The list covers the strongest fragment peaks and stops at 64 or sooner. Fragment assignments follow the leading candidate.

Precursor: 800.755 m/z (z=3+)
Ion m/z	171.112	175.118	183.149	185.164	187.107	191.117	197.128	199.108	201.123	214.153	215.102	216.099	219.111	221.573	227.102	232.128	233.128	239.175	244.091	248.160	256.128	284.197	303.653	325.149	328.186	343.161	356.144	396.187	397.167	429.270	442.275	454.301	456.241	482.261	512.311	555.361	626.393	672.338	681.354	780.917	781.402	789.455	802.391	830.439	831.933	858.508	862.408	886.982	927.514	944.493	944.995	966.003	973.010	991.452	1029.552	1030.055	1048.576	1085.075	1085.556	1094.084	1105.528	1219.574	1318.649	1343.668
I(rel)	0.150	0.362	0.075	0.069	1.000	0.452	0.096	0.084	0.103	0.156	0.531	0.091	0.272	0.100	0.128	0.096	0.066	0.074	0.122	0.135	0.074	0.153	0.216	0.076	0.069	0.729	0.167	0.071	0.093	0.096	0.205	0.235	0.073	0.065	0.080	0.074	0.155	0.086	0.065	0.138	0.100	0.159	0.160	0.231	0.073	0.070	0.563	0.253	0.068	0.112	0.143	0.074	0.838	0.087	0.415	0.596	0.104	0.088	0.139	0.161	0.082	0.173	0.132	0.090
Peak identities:
m/z 187.11: a2
m/z 973.01: y17++
m/z 343.16: b3
m/z 1030.06: y18++ M+1
m/z 215.10: b2
m/z 1029.55: y18++
m/z 175.12: y1
m/z 886.98: y15++
m/z 830.44: y14++
m/z 171.11: internal IG
m/z 945.00: y16++ M+1
m/z 780.92: y13++
m/z 944.49: y16++
m/z 201.12: internal VT
m/z 1343.67: y11-NH3
m/z 1085.08: y19-NH3++
m/z 672.34: y11-NH3++
m/z 325.15: b3-H2O
m/z 456.24: b4
m/z 858.51: y7
m/z 328.19: internal DIV
Rank 1: DVQIGDIVTVGEC[Carbamidomethyl]RPLSK[Carboxymethyl]TVR
Certainty: 0.35
Next best: other [0.65]

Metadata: Species in the dataset: Caenorhabditis elegans and Homo sapiens. Enzyme: trypsin. Fragmentation was carried out by HCD, with Q Exactive HF as the instrument.